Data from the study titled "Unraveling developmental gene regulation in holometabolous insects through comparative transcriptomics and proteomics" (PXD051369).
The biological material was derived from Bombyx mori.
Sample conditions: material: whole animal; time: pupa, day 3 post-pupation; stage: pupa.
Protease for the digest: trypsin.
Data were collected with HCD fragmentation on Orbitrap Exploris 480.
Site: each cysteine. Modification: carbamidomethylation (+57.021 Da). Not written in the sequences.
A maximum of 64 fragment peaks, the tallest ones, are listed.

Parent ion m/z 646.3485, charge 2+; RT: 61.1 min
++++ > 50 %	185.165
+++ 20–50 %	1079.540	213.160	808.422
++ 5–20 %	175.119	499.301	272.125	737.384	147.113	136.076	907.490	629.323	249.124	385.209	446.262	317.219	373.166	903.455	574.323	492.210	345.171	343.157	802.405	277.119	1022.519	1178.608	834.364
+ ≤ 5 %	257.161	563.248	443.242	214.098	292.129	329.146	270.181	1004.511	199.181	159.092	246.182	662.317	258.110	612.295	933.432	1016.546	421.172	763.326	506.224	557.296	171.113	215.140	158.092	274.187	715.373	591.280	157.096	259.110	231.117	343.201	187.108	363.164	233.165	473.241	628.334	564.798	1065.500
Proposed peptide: LVGDVAYQEAVK
Posterior probability: 99%
Bond coverage: 11 of 11; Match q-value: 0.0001; Precursor neutral mass: 1290.682 Da; Order not fixed by the main ion series: none
Labelled peaks: 147.11: y1, 246.18: y2, 317.22: y3, 446.26: y4, 574.32: y5, 737.38: y6, 808.42: y7, 907.49: y8, 1022.52: y9, 1079.54: y10, 1178.61: y11, 213.16: b2, 270.18: b3, 385.21: b4, 557.30: y5-NH3, 1004.51: y9-H2O, 185.17: a2, 157.10: int(VG), 171.11: int(VA), 258.11: int(QE), 272.13: int(VGD), 292.13: int(YQ), 329.15: int(QEA), 421.17: int(YQE), 492.21: int(AYQE), 136.08: imm(Y)